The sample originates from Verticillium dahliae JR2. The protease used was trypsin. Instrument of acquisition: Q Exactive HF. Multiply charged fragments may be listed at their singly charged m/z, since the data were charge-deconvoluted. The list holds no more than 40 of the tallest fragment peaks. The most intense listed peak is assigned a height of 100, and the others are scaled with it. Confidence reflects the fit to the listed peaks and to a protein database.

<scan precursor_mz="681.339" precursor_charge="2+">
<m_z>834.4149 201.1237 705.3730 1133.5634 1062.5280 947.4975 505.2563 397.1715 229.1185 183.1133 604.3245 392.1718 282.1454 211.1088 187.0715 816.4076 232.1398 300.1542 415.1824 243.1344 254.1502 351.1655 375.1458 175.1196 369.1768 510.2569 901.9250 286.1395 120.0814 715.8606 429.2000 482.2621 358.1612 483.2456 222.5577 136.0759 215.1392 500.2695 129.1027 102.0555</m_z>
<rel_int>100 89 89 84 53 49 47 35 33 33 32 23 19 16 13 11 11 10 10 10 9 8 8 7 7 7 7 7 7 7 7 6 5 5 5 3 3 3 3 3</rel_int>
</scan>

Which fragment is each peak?
834.4149 (y7) | 201.1237 (a2) | 705.3730 (y6) | 1133.5634 (y10) | 1062.5280 (y9) | 947.4975 (y8) | 505.2563 (y4) | 397.1715 (b4-H2O) | 229.1185 (b2) | 604.3245 (y5) | 392.1718 (y3) | 282.1454 (b3-H2O) | 211.1088 (b2-H2O) | 187.0715 (internal-AD) | 816.4076 (y7-H2O) | 232.1398 (y2) | 300.1542 (b3) | 415.1824 (b4) | 243.1344 (internal-LE) | 375.1458 (y3-NH3) | 175.1196 (y1) | 510.2569 (b5-H2O) | 286.1395 (internal-VAD) | 429.2000 (internal-ADLE) | 358.1612 (internal-DLE) | 215.1392 (internal-LE-CO) | 102.0555 (a1)

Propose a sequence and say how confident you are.
EVADLETVIC(cam)GR
Confidence: high, 99%

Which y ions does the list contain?
y1, y2, y3, y4, y5, y6, y7, y8, y9 and y10.

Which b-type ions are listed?
b2, b3 and b4.